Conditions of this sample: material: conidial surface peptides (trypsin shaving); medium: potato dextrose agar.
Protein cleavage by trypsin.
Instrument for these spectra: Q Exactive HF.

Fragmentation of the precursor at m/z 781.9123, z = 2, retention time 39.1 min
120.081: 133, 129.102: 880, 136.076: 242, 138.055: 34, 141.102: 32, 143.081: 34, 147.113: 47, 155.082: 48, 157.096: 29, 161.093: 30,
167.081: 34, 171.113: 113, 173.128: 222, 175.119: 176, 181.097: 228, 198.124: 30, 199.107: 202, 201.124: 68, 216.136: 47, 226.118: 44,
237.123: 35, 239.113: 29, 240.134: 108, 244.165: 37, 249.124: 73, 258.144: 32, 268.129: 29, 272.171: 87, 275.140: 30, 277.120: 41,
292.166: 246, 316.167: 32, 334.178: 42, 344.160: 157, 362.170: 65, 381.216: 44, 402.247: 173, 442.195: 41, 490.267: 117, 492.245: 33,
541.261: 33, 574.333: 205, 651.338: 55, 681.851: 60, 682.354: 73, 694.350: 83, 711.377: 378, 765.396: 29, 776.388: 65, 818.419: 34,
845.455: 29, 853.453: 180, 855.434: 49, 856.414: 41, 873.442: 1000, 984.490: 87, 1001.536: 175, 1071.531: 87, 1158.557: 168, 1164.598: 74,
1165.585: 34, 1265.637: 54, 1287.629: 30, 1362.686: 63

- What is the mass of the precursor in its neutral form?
  The neutral mass is 1561.810 Da, from (m/z − 1.00728) × 2.

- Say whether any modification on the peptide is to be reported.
  None.

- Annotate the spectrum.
  y1+	175.119
y6+	574.333
y8+	776.388
y9+	873.442
y10+	1001.536
y11+	1164.598
y12+	1265.637
y13+	1362.686
y13++	681.851
b2+	201.124
b13++	651.338
y3-NH3+	316.167
y9-H2O+	855.434
y9-NH3+	856.414
b4-H2O+	381.216
a2+	173.128
VAS-H2O internal	240.134
VAS internal	258.144
PTY-H2O internal	344.160
PTY internal	362.170
PSDAA internal	442.195
PTYK internal	490.267
PSDAAV internal	541.261
immonium Y	136.076
y13++ iso1	682.354

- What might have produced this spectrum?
  SLPTYKPSDAAVASR
Confidence: secure

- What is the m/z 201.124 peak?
  At m/z 201.124: b2+, corresponding to the first 2 residues (SL), charge 1+.

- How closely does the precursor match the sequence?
  A theoretical m/z of 781.9123 puts the error at 0.0 ppm.